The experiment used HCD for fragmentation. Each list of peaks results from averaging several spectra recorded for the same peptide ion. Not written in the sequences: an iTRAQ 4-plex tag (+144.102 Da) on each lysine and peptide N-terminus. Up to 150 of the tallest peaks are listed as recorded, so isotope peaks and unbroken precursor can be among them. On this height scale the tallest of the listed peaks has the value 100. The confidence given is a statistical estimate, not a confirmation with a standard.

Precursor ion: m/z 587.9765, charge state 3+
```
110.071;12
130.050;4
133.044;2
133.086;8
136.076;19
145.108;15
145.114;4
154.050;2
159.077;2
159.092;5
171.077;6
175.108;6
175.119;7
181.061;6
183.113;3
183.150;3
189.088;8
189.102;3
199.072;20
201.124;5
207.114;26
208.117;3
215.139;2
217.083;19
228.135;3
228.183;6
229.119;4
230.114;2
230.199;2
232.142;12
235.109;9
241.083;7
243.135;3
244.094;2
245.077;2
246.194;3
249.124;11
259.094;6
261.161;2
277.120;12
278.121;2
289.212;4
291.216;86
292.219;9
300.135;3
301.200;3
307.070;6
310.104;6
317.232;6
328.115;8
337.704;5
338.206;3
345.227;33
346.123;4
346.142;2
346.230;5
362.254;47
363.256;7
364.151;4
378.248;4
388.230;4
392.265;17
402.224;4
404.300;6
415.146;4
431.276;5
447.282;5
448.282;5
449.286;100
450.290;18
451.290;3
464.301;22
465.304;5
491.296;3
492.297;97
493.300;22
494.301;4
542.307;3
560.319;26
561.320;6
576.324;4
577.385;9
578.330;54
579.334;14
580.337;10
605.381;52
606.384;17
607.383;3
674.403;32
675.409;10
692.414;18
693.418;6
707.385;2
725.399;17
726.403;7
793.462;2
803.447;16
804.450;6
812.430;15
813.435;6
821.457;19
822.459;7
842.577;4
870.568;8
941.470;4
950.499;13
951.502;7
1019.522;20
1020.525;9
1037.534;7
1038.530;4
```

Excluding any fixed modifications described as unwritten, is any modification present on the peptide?
Negative.

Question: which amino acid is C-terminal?
Lysine, symbol K.

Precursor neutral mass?
1760.908 Da; that is (m/z − 1.00728) times 3.

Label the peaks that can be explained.
291.216 y1 +K
362.254 y2 +A
449.286 y3 +S
578.330 y4 +E
725.399 y5 +F
812.430 y6 +S
941.470 y7 +E
232.142 b1 +S
345.227 b2 +I
492.297 b3 +F
605.381 b4 +I
692.414 b5 +S
821.457 b6 +E
950.499 b7 +E
1037.534 b8 +S
431.276 y3-H2O
560.319 y4-H2O
707.385 y5-H2O
674.403 b5-H2O
803.447 b6-H2O
1019.522 b8-H2O
317.232 a2
464.301 a3
577.385 a4
793.462 a6
159.077 int. SA
183.113 int. IS-H2O
189.088 int. SE-CO
199.072 int. SE-H2O
201.124 int. IS
207.114 int. SF-CO
217.083 int. SE
235.109 int. SF
241.083 int. EE-H2O
249.124 int. FE-CO
259.094 int. EE
261.161 int. IF
277.120 int. FE
328.115 int. SEE-H2O
346.123 int. SEE
346.142 int. ESF-H2O
364.151 int. ESF
145.108 cleaved tag
208.117 int. SF-CO iso1
278.121 int. FE iso1
292.219 y1 iso1
346.230 b2 iso1
363.256 y2 iso1
450.290 y3 iso1
451.290 y3 iso2
465.304 a3 iso1
493.300 b3 iso1
494.301 b3 iso2
561.320 y4-H2O iso1
579.334 y4 iso1
580.337 y4 iso2
606.384 b4 iso1
607.383 b4 iso2
675.409 b5-H2O iso1
693.418 b5 iso1
726.403 y5 iso1
804.450 b6-H2O iso1
813.435 y6 iso1
822.459 b6 iso1
951.502 b7 iso1
1020.525 b8-H2O iso1
1038.530 b8 iso1

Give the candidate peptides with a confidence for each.
1) SIFISEESFESAK, high, 99%

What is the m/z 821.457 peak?
m/z 821.457 is labelled b6, which refers to the first 6 residues (SIFISE), charge 1+.

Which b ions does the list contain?
b1, b2, b3, b4, b5, b6, b7 and b8.